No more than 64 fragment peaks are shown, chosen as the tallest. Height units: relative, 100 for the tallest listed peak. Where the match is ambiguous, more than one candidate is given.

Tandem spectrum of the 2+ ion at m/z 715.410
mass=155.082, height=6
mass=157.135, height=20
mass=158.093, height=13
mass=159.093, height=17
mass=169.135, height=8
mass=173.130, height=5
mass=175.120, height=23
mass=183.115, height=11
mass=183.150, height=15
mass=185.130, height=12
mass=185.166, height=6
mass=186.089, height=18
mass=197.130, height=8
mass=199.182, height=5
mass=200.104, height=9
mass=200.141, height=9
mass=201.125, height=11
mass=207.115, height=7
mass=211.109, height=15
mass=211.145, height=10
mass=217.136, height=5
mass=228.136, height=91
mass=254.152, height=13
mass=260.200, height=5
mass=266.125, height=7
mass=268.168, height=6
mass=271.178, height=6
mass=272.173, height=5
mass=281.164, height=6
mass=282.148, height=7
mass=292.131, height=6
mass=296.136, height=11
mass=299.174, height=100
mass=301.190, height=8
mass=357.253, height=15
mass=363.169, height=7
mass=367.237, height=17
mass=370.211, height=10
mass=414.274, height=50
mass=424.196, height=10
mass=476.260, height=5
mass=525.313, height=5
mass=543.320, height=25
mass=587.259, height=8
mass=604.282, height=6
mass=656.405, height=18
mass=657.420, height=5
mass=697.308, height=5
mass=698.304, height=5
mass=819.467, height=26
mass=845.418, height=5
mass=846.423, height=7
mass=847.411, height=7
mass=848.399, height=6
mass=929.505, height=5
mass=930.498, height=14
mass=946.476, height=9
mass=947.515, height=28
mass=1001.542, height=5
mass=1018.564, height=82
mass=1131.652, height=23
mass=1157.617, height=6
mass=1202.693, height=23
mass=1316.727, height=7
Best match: INAIAQYLEGPLK (confident)
Modifications: none
Formula: C66H108N16O19
Monoisotopic mass: 1428.7977 Da
Backbone bonds with an ion: 11 of 12
Protein: Ragulator complex protein LAMTOR2 homolog (693106, Q2F5P9)
Location: 108-120
Organism: Bombyx mori
Order taken from the database: L12-K13
Peak assignments:
260.200 y2
357.253 y3
414.274 y4
543.320 y5
656.405 y6
819.467 y7
947.515 y8
1018.564 y9
1131.652 y10
1202.693 y11
1316.727 y12
228.136 b2
299.174 b3
525.313 y5-H2O
929.505 y8-H2O
930.498 y8-NH3
1001.542 y9-NH3
211.109 b2-NH3
281.164 b3-H2O
282.148 b3-NH3
200.141 a2
271.178 a3
155.082 GP internal
157.135 AI-CO internal
158.093 NA-CO internal
183.150 PL-CO internal
185.130 AI internal
186.089 NA internal
200.104 AQ internal
211.145 PL internal
268.168 GPL internal
292.131 QY internal
363.169 AQY internal
370.211 NAIA internal

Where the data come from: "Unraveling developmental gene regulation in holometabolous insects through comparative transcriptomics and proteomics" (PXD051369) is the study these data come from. The sample material stems from Bombyx mori. Cleavage enzyme: trypsin. The spectra come from Orbitrap Exploris 480, and fragmentation was by HCD.